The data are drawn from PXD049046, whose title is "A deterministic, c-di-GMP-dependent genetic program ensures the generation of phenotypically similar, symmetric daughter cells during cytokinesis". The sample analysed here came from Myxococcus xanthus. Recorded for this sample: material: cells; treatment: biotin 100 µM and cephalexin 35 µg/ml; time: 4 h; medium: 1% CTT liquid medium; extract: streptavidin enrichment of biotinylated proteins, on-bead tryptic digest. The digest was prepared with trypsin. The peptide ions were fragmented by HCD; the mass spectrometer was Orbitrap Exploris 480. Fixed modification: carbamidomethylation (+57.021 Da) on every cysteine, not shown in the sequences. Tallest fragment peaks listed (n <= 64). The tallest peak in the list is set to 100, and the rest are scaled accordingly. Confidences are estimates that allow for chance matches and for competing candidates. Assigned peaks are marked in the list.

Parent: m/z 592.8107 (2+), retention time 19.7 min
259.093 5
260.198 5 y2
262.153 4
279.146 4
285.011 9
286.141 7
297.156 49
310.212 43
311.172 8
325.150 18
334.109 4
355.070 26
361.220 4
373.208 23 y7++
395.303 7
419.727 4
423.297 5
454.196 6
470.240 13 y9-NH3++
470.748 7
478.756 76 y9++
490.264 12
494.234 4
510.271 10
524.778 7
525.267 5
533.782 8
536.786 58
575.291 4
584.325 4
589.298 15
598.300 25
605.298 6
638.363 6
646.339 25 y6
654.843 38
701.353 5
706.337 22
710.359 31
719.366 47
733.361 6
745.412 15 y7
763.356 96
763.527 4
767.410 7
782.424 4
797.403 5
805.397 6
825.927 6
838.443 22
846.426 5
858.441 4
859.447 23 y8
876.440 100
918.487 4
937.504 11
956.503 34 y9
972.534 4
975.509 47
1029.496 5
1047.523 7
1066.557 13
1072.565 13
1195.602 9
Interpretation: DIPNVGEEALK
Confidence in the match: secure, 99%
Mods: none
Share of listed intensity explained: 19%
Backbone bonds with an ion: 5 of 10
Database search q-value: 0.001
Protein match: DNA-directed RNA polymerase subunit beta (rpoB, Q1D7U3)
Position in protein: 876-886
Measured neutral mass: 1183.607 Da
Residues the ladder does not order: D1-I2, G6-A9, L10-K11